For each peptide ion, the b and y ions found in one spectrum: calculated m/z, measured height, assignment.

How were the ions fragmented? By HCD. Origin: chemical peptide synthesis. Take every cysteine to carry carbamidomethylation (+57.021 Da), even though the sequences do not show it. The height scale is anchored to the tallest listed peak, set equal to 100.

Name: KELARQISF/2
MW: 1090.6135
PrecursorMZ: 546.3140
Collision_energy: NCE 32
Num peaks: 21
166.086 34 y1
253.118 49 y2
258.145 13 b2
299.687 1 b5++
363.716 16 b6++
366.202 2 y3
371.229 9 b3
417.745 1 y7++
420.259 39 b7++
442.266 3 b4
463.775 44 b8++
482.267 1 y8++
494.261 1 y4
598.367 7 b5
650.362 11 y5
721.399 38 y6
726.426 11 b6
834.483 100 y7
839.510 16 b7
926.542 5 b8
963.526 92 y8

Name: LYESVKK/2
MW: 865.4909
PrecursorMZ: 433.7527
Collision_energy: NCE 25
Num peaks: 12
147.113 7 y1
275.208 6 y2
277.155 26 b2
374.276 2 y3
377.211 13 y6++
406.197 4 b3
461.308 18 y4
493.229 1 b4
590.351 100 y5
592.298 1 b5
720.393 1 b6
753.414 64 y6

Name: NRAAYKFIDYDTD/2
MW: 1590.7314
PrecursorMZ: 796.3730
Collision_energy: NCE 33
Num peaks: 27
134.045 5 y1
235.092 60 y2
271.151 19 b2
342.188 9 b3
350.119 15 y3
352.696 7 b6++
413.226 31 b4
426.230 49 b7++
482.772 38 b8++
513.183 10 y4
540.285 73 b9++
576.289 79 b5
621.817 25 b10++
628.210 4 y5
679.330 100 b11++
704.384 98 b6
729.854 13 b12++
739.352 4 y12++
741.294 6 y6
851.452 53 b7
888.362 3 y7
964.536 52 b8
1016.457 7 y8
1079.563 62 b9
1179.520 2 y9
1242.627 7 b10
1357.654 11 b11

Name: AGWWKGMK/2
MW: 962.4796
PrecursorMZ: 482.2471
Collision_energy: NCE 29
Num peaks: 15
129.066 17 b2
147.113 33 y1
278.153 5 y2
315.145 18 b3
325.178 1 y5++
335.175 36 y3
418.218 49 y6++
446.729 79 y7++
463.270 35 y4
501.224 4 b4
649.349 100 y5
686.341 9 b6
817.381 10 b7
835.428 24 y6
892.450 21 y7

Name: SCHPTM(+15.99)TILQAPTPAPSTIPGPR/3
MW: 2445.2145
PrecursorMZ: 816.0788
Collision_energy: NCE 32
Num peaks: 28
175.119 5 y1
385.129 8 b3
412.735 51 y8++
416.160 4 b7++
426.246 31 y4
472.702 8 b8++
496.780 31 y10++
529.244 3 b9++
547.304 4 y11++
583.229 2 b5
593.273 4 b10++
595.830 8 y12++
628.792 9 b11++
631.349 5 y13++
640.378 3 y6
727.410 9 y7
730.265 4 b6
824.462 90 y8
831.312 12 b7
895.500 11 y9
944.396 27 b8
992.552 100 y10
1057.480 23 b9
1093.600 15 y11
1185.539 20 b10
1190.653 97 y12
1256.576 29 b11
1261.690 13 y13

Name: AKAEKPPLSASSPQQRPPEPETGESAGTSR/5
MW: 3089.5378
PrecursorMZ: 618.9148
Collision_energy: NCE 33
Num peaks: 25
175.119 12 y1
200.139 21 b2
262.151 7 y2
289.648 5 y6++
354.170 5 y7++
363.199 10 y3
400.219 6 b4
418.255 6 b8++
420.220 100 y4
422.235 4 b13+++
491.257 47 y5
528.314 10 b5
540.806 8 b11++
546.252 11 y11++
559.641 5 b16+++
578.289 80 y6
584.322 25 b12++
667.357 45 b19+++
707.332 23 y7
764.353 30 y8
838.958 7 b16++
865.401 23 y9
962.461 5 y18++
1000.532 15 b19++
1167.637 14 b12

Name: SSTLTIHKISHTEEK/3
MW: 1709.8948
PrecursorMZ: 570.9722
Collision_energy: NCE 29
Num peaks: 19
147.113 27 y1
175.071 23 b2
203.103 4 y3++
276.119 6 b3
276.155 14 y2
486.261 10 y8++
506.246 6 y4
554.791 28 y9++
611.333 20 y10++
643.305 5 y5
661.857 80 y11++
718.399 58 y12++
730.337 19 y6
768.923 100 y13++
782.902 5 b14++
812.439 20 y14++
843.421 16 y7
971.516 7 y8
1108.575 6 y9

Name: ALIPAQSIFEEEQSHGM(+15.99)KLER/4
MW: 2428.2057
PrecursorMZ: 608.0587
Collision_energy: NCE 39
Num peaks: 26
175.119 67 y1
185.128 100 b2
298.213 10 b3
304.162 21 y2
395.265 2 b4
417.246 19 y3
443.732 10 y7++
487.248 9 y8++
545.341 14 y4
551.277 5 y9++
615.798 11 y10++
680.320 23 y11++
692.376 4 y5
744.841 16 y12++
749.397 32 y6
818.375 23 y13++
869.426 3 b16++
874.917 4 y14++
886.456 27 y7
918.433 6 y15++
942.943 3 b17++
973.488 18 y8
1017.981 4 y17++
1101.547 7 y9
1359.632 4 y11
1635.743 2 y13

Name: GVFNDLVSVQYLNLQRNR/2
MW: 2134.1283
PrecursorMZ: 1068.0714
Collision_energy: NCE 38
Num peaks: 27
157.097 8 b2
175.119 28 y1
289.162 13 y2
304.166 10 b3
418.208 3 b4
445.263 5 y3
533.235 22 b5
573.322 5 y4
602.831 6 y9++
646.320 12 b6
652.365 10 y10++
686.406 4 y5
695.881 13 y11++
745.415 11 y12++
800.449 6 y6
801.957 100 y13++
859.471 8 y14++
913.533 7 y7
916.492 9 y15++
990.026 6 y16++
1039.561 3 y17++
1059.547 61 b10
1076.596 8 y8
1204.655 5 y9
1303.723 5 y10
1390.755 16 y11
1489.823 6 y12